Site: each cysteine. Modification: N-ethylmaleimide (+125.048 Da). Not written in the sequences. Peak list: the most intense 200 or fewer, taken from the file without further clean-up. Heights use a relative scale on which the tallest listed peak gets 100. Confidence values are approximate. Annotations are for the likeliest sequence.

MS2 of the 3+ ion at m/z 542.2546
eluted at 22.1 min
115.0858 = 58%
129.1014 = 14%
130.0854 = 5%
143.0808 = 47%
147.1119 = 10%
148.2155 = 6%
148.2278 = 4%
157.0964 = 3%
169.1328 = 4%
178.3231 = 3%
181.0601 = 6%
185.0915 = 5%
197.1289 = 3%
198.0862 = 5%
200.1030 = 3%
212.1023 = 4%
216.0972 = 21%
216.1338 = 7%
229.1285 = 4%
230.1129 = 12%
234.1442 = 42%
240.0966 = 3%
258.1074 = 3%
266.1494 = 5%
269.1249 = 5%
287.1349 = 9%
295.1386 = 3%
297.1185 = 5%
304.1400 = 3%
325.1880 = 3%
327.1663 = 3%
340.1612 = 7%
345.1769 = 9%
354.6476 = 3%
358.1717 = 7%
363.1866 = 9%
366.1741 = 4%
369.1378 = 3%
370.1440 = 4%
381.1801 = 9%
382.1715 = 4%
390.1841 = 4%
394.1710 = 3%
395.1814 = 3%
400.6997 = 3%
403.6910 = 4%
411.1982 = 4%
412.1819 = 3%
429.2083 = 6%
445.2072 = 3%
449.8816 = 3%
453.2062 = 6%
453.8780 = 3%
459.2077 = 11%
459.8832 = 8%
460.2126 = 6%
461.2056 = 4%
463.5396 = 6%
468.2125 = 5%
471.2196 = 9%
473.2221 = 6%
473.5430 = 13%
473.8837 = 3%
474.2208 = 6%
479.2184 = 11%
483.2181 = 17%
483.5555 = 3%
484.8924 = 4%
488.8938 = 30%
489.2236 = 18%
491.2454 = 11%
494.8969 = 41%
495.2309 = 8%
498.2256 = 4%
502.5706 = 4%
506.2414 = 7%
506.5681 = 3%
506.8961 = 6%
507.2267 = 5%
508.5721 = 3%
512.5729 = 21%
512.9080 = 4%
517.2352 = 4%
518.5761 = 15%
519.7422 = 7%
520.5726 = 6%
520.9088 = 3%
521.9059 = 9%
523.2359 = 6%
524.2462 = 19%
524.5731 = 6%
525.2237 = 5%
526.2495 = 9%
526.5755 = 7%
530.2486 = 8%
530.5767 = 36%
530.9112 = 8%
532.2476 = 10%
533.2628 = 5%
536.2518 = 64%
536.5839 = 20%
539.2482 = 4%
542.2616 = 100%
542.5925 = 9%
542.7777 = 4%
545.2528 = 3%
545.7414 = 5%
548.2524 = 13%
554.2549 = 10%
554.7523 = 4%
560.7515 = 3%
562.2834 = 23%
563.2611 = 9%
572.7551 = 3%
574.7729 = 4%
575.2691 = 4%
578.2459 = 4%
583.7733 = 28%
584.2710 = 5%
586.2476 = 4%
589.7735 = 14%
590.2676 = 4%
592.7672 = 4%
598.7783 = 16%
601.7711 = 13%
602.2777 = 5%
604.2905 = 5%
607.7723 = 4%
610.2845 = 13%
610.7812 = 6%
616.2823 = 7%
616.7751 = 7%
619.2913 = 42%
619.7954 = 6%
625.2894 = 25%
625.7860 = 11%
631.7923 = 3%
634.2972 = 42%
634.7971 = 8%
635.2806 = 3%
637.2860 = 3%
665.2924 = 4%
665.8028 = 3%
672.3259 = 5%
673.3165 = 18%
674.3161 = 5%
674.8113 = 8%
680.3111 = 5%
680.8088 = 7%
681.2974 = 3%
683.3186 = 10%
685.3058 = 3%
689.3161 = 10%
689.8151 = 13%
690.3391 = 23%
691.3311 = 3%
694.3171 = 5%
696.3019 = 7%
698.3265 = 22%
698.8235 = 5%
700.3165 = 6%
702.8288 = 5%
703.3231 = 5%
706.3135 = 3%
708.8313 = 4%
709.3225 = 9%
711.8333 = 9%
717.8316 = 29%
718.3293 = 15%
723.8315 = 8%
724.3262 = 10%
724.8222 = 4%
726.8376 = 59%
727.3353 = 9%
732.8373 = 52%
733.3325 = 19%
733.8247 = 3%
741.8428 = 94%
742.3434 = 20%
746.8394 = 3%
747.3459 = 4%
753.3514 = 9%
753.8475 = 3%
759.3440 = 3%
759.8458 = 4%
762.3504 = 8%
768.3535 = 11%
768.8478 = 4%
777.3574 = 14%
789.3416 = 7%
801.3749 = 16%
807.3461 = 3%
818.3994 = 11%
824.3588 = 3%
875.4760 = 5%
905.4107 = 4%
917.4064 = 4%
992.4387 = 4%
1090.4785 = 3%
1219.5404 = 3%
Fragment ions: nothing assigned
Rank 1: no peptide assigned

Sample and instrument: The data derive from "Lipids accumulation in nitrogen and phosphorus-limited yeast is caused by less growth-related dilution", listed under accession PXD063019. The study's record names Yarrowia lipolytica and Rhodotorula toruloides. Sample conditions: strain: IFO0880; material: cells; method: label-free data-dependent acquisition, Orbitrap Fusion Lumos. Protein digestion was performed with trypsin. Note that fragmentation was by HCD.